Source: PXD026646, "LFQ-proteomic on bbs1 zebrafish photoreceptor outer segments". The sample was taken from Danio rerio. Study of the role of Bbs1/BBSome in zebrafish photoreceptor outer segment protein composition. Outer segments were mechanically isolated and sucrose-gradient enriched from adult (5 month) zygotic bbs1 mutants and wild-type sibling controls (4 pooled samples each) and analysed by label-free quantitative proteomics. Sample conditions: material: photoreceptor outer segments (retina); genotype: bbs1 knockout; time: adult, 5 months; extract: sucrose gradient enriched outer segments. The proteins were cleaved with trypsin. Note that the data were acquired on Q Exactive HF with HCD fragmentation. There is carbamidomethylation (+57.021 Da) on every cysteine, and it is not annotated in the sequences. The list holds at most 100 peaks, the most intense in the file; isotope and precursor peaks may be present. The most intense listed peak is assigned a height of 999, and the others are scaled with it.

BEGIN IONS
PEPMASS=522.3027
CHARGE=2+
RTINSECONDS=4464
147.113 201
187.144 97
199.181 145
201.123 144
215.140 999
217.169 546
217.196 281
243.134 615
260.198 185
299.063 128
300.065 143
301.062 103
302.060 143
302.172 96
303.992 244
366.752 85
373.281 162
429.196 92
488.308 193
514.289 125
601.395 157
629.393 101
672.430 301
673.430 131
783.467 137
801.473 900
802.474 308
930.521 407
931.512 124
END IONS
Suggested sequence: LEEALDILK [high]
Molecular formula: C47H82N10O16
Monoisotopic mass: 1042.5910 Da
Error: -0.2 ppm
Share of listed intensity explained: 66%
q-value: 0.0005
Source protein: Leucine-rich PPR motif-containing protein, mitochondrial (lrpprc, A0A8N1TT16)
Position in protein: 791-799
Protein's organism: Danio rerio
Neutral mass: 1042.591 Da
Interpreted peaks: y1 147.113 | y2 260.198 | y3 373.281 | y4 488.308 | y5 601.395 | y6 672.430 | y7 801.473 | y8 930.521 | b2 243.134 | y7-H2O 783.467 | a2 215.140 | int EALD 429.196 | y6 iso1 673.430 | y7 iso1 802.474